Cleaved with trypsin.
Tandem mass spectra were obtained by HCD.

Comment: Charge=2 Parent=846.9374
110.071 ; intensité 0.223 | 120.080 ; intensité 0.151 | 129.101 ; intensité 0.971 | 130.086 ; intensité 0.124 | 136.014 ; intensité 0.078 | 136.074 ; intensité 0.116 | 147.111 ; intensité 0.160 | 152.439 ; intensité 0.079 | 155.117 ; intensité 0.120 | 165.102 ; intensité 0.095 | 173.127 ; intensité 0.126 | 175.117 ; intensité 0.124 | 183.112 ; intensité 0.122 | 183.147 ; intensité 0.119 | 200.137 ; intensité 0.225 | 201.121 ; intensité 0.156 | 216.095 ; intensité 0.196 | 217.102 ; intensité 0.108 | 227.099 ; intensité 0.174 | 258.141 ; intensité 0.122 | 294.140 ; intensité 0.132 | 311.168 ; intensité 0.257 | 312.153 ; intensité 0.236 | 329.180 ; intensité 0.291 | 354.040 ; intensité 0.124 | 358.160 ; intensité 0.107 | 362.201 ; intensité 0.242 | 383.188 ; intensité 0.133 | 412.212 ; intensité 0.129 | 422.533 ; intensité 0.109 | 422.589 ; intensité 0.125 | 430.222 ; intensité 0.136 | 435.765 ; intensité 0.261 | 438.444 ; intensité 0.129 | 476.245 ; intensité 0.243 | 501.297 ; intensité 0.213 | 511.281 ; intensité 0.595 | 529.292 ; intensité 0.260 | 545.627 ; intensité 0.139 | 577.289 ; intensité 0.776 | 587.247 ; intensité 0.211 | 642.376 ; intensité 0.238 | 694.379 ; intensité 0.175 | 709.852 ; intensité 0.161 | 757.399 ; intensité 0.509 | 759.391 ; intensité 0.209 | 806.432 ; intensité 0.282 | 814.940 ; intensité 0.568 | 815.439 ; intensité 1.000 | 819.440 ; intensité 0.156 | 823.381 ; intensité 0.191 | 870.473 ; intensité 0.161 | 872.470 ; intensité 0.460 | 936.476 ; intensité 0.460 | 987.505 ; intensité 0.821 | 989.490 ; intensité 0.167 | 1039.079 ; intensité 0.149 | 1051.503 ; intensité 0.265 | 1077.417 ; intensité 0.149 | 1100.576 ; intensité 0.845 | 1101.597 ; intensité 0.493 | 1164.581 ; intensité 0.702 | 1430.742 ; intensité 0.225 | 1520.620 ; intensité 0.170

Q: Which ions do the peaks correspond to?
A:
129.101: y1-H2O
130.086: y1-NH3
147.111: y1
183.112: b2-NH3
200.137: b2
258.141: y2-NH3
311.168: b3-H2O
312.153: b3-NH3
329.180: b3
362.201: y3
412.212: b4-H2O
430.222: b4
476.245: y4
501.297: a5
511.281: b5-H2O
529.292: b5
577.289: y5
642.376: b6
709.852: b13 2+
757.399: b7
759.391: y7-CH4SO
814.940: parent-CH4SO 2+
815.439: parent-CH4SO 2+ isotope
823.381: y7
870.473: b8
872.470: y8-CH4SO
936.476: y8
987.505: y9-CH4SO
1051.503: y9
1100.576: y10-CH4SO
1164.581: y10

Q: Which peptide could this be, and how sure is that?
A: KAETVLDLM(ox)VTNSQK, probability 0.99